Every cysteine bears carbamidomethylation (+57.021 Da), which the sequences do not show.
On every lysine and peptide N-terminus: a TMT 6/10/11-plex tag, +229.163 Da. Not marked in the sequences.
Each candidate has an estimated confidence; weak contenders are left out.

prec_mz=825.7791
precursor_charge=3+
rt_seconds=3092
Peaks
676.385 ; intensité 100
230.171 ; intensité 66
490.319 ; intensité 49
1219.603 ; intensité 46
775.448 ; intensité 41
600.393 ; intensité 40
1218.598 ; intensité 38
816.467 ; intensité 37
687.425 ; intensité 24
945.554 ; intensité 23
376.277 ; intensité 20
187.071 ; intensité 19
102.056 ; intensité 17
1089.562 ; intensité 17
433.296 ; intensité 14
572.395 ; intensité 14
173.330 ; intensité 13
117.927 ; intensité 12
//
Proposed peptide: SLGLSESGEEVNVGIVGEGGK (confidence 0.99)
PTMs: only the fixed ones
Chemical formula: C100[13C]8H181N25[15N]2O38
Calculated mass: 2474.3270 Da
Mass error: -4.7 ppm
Backbone bonds with an ion: 11 of 20
From protein: Protein disulfide-isomerase A4 (pdia4, Q1ECX9)
Organism: Danio rerio
Measured neutral mass: 2474.315 Da
Peaks accounted for: 102.056 is imm. E | 187.071 is int GE | 230.171 is intact tag | 376.277 is y1 | 433.296 is y2 | 490.319 is y3 | 572.395 is a4 | 600.393 is b4 | 676.385 is y5 | 687.425 is b5 | 775.448 is y6 | 816.467 is b6 | 945.554 is y8 | 1089.562 is b9 | 1218.598 is b10 | 1219.603 is b10 M+1

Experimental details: Biological source: Danio rerio. Proteolysis: trypsin. MS/MS acquired on Q Exactive.